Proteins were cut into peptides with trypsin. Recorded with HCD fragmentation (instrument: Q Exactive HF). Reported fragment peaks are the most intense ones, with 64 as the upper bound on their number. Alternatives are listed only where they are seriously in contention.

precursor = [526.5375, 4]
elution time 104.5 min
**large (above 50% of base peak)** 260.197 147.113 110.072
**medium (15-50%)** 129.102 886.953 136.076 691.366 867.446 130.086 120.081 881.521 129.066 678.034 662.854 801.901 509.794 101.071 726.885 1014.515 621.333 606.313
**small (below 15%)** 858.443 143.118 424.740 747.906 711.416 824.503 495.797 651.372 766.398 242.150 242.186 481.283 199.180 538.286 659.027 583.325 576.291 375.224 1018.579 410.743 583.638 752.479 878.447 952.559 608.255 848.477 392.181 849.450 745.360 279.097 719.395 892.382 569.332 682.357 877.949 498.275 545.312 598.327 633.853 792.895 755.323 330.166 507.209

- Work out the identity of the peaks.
  y2: 260.197
y1: 147.113
Imm-H: 110.072
y1-H2O: 129.102
Imm-Y: 136.076
y7: 867.446
y1-NH3: 130.086
Imm-F: 120.081
b2: 129.066
y17+++: 678.034
a2: 101.071
b13++: 726.885
y8: 1014.515
y15+++: 621.333
y5: 651.372
y6: 766.398
b3: 242.150
y2-H2O: 242.186
y4: 538.286
y16+++: 659.027
y9++: 576.291
y3: 375.224
y14+++: 583.638
b9: 952.559
internal DLY: 392.181
internal YD: 279.097
b10++: 545.312
internal TDL: 330.166
internal DLYD: 507.209

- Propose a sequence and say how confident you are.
  AGLLQRALEHFTDLYDIK, high, 99%

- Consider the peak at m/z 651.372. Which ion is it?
  m/z 651.372 is due to y5, that is, the last 5 residues (LYDIK), charge 1+.